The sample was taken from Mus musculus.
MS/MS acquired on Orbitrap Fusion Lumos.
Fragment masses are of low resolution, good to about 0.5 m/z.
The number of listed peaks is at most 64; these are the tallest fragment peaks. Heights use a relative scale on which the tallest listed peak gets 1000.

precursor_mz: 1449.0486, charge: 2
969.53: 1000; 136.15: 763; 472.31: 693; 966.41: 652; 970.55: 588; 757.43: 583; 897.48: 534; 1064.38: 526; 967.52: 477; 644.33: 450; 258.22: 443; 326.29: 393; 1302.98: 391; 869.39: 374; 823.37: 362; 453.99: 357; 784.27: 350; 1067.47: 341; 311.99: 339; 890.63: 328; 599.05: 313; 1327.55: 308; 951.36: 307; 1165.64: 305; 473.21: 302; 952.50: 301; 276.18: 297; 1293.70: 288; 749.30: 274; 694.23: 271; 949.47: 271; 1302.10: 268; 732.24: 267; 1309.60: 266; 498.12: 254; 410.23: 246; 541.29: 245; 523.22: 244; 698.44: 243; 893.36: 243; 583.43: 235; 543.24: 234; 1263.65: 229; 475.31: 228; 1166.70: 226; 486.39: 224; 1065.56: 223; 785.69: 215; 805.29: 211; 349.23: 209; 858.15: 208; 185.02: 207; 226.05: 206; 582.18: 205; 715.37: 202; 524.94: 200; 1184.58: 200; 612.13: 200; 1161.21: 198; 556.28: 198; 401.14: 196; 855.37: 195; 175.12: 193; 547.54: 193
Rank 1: DENERAS[+79.9663]LS[+79.9663]PMDEPVPDSES[+79.9663]PVEK
Reliability: 95%
Modifications: phosphorylation on S7, phosphorylation on S9 and phosphorylation on S20; Molecular formula: C109H176N29O55P3S; Theoretical neutral mass: 2896.0800 Da; Mass error: +0.9 ppm; Organism: Mus musculus; Neutral mass: 2896.083 Da; Stretches of unproven order: D1-R5, S7-E13, P14-V15, P16-D17, S18-S20, P21-V22, E23-K24
Explained peaks: {"276.18": "y2", "472.31": "y4", "473.21": "y4 isotope", "541.29": "y5-H3PO4", "644.33": "b5", "698.44": "b6-NH3", "715.37": "b6", "757.43": "y7-H3PO4", "784.27": "b7-H3PO4", "855.37": "y7", "897.48": "b8-H3PO4", "969.53": "y9-H3PO4", "1064.38": "b9-H3PO4", "1065.56": "b9-H3PO4 isotope", "1067.47": "y9", "1165.64": "y11-H3PO4", "1263.65": "y11"}